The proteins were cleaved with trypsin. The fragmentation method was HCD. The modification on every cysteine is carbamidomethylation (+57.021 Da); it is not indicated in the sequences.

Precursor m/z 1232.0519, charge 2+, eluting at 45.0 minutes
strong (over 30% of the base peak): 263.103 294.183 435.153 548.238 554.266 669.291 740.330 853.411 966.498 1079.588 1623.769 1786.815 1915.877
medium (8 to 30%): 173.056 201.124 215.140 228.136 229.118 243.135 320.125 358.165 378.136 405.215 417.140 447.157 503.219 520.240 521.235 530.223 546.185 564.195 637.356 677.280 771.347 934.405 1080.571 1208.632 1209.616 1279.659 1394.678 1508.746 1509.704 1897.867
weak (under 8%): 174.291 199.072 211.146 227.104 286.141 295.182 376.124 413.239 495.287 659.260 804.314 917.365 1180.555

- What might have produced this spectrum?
  GDFDIEYDNDAELLLADMEFK
Match confidence: 0.99

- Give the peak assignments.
  173.056 -> b(2); 201.124 -> internal-DI-CO; 215.140 -> internal-IE-CO; 229.118 -> internal-DI; 243.135 -> internal-IE; 263.103 -> internal-DF; 294.183 -> y(2); 320.125 -> b(3); 405.215 -> y(3)-H2O; 413.239 -> internal-LLAD; 417.140 -> b(4)-H2O; 435.153 -> b(4); 447.157 -> internal-ADME; 520.240 -> a(5); 530.223 -> b(5)-H2O; 548.238 -> b(5); 554.266 -> y(4); 659.260 -> b(6)-H2O; 669.291 -> y(5); 677.280 -> b(6); 740.330 -> y(6); 853.411 -> y(7); 966.498 -> y(8); 1079.588 -> y(9); 1208.632 -> y(10); 1279.659 -> y(11); 1394.678 -> y(12); 1508.746 -> y(13); 1623.769 -> y(14); 1786.815 -> y(15); 1897.867 -> y(16)-H2O; 1915.877 -> y(16)

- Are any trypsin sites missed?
  Count: 0.